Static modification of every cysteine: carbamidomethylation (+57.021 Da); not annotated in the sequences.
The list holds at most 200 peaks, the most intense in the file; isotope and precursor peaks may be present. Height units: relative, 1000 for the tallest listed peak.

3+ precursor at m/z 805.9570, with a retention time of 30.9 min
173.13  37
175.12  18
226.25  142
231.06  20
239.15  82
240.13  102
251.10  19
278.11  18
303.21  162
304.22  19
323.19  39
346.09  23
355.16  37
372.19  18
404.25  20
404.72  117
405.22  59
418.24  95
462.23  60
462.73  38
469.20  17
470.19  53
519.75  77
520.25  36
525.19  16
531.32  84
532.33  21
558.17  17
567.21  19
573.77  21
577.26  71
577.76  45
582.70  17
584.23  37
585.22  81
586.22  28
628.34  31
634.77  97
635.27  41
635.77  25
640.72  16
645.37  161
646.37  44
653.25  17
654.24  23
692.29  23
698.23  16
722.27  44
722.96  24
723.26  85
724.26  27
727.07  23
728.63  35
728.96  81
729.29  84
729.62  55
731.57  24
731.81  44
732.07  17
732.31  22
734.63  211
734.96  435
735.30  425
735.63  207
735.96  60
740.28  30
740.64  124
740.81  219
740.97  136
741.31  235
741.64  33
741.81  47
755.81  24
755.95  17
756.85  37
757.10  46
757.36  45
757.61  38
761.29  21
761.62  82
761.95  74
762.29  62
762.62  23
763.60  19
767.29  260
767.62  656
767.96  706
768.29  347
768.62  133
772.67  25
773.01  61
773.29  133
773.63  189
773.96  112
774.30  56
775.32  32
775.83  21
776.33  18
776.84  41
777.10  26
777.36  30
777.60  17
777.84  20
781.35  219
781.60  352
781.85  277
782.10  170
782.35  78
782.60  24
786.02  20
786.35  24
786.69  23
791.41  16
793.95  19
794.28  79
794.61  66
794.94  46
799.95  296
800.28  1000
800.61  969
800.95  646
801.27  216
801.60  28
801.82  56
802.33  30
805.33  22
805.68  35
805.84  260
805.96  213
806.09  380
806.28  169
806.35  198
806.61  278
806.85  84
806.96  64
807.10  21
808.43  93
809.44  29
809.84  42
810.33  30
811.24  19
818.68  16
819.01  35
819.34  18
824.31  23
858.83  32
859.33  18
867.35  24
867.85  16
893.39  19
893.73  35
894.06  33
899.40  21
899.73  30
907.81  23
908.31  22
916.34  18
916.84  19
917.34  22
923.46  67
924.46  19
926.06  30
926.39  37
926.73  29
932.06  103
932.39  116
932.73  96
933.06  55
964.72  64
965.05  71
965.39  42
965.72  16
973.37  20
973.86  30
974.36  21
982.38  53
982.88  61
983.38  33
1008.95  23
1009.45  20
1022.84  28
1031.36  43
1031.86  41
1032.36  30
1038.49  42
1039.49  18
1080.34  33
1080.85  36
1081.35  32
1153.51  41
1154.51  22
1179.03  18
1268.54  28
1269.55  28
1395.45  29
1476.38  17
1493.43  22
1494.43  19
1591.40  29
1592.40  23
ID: QKDDDS(+79.97)S(+79.97)PDDDDDYNIDRK, almost certain, 99%
Calculated monoisotopic mass: 2414.8425 Da
Precursor error: +2.8 ppm
Backbone bonds with an ion: 15 of 18
Fragment ions:
303.21	y2
418.24	y3
531.32	y4
645.37	y5
323.19	y5(2+)
808.43	y6
404.72	y6(2+)
923.46	y7
462.23	y7(2+)
1038.49	y8
519.75	y8(2+)
1153.51	y9
577.26	y9(2+)
1268.54	y10
634.77	y10(2+)
692.29	y11(2+)
740.81	y12(2+)
824.31	y13(2+)
907.81	y14(2+)
1022.84	y16(2+)
1080.34	y17(2+)
372.19	b3
628.34	y5-NH3
791.41	y6-NH3
731.81	y12-H2O(2+)
775.32	y13-H3PO4(2+)
858.83	y14-H3PO4(2+)
916.34	y15-H3PO4(2+)
1031.36	y17-H3PO4(2+)
239.15	b2-H2O
240.13	b2-NH3
355.16	b3-NH3
469.20	b4-H2O
470.19	b4-NH3
584.23	b5-H2O
585.22	b5-NH3
1476.38	b12-NH3
1591.40	b13-NH3
773.29	prec-H3PO4(3+)
799.95	prec-H2O(3+)
800.28	prec-NH3(3+)
805.96	prec(3+)
231.06	int DD
278.11	int YN
346.09	int DDD
558.17	int PDDDD
304.22	y2 isotope
405.22	y6(2+) isotope
462.73	y7(2+) isotope
520.25	y8(2+) isotope
532.33	y4 isotope
577.76	y9(2+) isotope
586.22	b5-NH3 isotope
635.27	y10(2+) isotope
635.77	y10(2+) 2nd isotope
646.37	y5 isotope
741.31	y12(2+) isotope
741.81	y12(2+) 2nd isotope
773.63	prec-H3PO4(3+) isotope
773.96	prec-H3PO4(3+) 2nd isotope
774.30	prec-H3PO4(3+) 3rd isotope
775.83	y13-H3PO4(2+) isotope
776.33	y13-H3PO4(2+) 2nd isotope
800.61	prec-NH3(3+) isotope
800.95	prec-NH3(3+) 2nd isotope
806.28	prec(3+) isotope
809.44	y6 isotope
859.33	y14-H3PO4(2+) isotope
908.31	y14(2+) isotope
916.84	y15-H3PO4(2+) isotope
917.34	y15-H3PO4(2+) 2nd isotope
924.46	y7 isotope
1031.86	y17-H3PO4(2+) isotope
1032.36	y17-H3PO4(2+) 2nd isotope
1039.49	y8 isotope
1080.85	y17(2+) isotope
1081.35	y17(2+) 2nd isotope
1154.51	y9 isotope
1269.55	y10 isotope
1592.40	b13-NH3 isotope

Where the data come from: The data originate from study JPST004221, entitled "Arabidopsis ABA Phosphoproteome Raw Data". Species: Arabidopsis thaliana. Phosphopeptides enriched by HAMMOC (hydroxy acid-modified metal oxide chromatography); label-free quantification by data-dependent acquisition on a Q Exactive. Sample conditions: strain: Col-0; genotype: wild type; material: root; treatment: abscisic acid (ABA); dose: 50 µM; time: 0 min; extract: phosphopeptide enrichment (HAMMOC). The proteins underwent trypsin digestion. These are HCD spectra acquired on Q Exactive.